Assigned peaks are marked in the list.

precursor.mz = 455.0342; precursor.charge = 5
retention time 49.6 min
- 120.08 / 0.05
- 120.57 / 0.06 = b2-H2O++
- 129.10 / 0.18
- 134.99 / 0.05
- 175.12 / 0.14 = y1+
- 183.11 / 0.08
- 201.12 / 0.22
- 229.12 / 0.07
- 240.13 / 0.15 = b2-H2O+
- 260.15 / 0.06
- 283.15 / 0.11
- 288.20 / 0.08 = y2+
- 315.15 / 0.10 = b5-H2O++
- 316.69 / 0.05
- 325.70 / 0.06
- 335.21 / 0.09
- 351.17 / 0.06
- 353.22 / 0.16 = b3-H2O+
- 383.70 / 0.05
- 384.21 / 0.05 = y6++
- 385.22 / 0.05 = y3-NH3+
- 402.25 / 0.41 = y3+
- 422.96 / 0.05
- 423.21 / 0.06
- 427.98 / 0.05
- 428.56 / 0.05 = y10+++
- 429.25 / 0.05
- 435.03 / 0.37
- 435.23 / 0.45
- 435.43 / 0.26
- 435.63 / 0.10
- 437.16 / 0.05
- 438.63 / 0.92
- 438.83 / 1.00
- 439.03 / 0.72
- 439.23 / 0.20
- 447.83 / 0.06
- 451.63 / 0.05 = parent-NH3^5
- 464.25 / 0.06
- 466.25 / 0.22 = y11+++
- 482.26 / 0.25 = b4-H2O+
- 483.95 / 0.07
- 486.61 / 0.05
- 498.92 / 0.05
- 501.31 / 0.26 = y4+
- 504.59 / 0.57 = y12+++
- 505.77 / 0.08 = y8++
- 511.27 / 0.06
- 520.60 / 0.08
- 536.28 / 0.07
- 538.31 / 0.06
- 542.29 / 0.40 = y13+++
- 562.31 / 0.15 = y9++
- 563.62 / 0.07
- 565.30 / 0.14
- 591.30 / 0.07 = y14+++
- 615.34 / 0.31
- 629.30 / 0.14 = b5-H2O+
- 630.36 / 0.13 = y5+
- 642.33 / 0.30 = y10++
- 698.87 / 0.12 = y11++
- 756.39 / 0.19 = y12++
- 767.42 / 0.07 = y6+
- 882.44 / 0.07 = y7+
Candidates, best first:
* EKIEM[Oxidation]LDLC[Carbamidomethyl]LKDHEVNIR [0.99]
Modified residues: oxidation on M5 and carbamidomethylation on C9
Chemical formula: C96H163N27O32S2
Theoretical neutral mass: 2270.1399 Da
Error: -2.3 ppm
Bonds covered: 14 of 17
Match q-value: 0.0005
Organism: Caenorhabditis elegans

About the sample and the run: Organism(s): Caenorhabditis elegans. The sample: treatment: BS3 cross-linking; dose: 0.5 mM BS3; extract: in-gel trypsin digest of cross-linked bands. Proteolysis was carried out with trypsin. Mass spectrometer: Orbitrap Ascend.